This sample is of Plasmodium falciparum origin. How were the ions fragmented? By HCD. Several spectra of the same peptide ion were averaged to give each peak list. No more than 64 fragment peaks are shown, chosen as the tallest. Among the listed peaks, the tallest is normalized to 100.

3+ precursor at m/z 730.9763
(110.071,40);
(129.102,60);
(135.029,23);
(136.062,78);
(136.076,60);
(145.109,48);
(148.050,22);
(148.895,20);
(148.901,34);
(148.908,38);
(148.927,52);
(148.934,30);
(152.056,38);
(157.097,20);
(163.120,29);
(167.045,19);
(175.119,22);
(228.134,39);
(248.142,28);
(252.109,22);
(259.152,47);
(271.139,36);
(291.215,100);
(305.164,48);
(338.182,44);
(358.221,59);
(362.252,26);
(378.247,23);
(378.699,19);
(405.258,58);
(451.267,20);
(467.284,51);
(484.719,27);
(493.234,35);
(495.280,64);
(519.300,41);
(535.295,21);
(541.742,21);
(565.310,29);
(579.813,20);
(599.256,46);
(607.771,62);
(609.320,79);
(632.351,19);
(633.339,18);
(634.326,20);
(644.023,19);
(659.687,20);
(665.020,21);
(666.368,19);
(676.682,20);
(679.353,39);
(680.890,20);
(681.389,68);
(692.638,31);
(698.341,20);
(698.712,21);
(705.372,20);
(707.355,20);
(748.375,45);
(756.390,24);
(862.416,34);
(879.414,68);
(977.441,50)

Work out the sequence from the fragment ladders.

Precursor m/z 730.9763, charge 3+, neutral mass 2189.907 Da.

The y series is read from the C-terminus and starts from water plus a proton (19.018):
y1 175.119: +156.101 = R
y2 338.182: +163.063 = Y
y3 451.267: +113.085 = L/I
y4 565.310: +114.043 = N
y5 679.353: +114.043 = N
Remainder from the last y ion to MH+: 1511.56 = an unassigned stretch

Starting from a proton (1.007), the b series reads from the N-terminus:
b1 259.152: +258.145 = N with the terminal +144.10
b2 358.221: +99.069 = V
b3 495.280: +137.059 = H
b4 609.320: +114.040 = N
b5 756.390: +147.070 = F

The complement of y 679.353 lies 756.18 from b 756.390: an unassigned stretch

These steps get as far as [+144.1021]-NVHNF[gap 756.18]NNLYR, leaving the gaps open. Read L as L or I.

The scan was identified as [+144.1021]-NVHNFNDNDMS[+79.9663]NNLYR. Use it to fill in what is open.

Gap 756.18 -> NDNDMS[+79.9663] (756.179)
Peptide mass: 2189.907 Da (calculated).

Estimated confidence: confident, 99%
Annotation: y1 175.119; y2 338.182; y3 451.267; y4 565.310; y5 679.353; b1 259.152; b2 358.221; b3 495.280; b3++ 248.142; b4 609.320; b4++ 305.164; b5 756.390; b5++ 378.699; b7++ 493.234; b9++ 607.771; y6-H3PO4 748.375; y7-H3PO4 879.414; b7-NH3++ 484.719; b8-NH3++ 541.742; b9-NH3++ 599.256; a3 467.284; NL internal 228.134; HN internal 252.109; imm. H 110.071; imm. Y 136.076; tag ion 145.109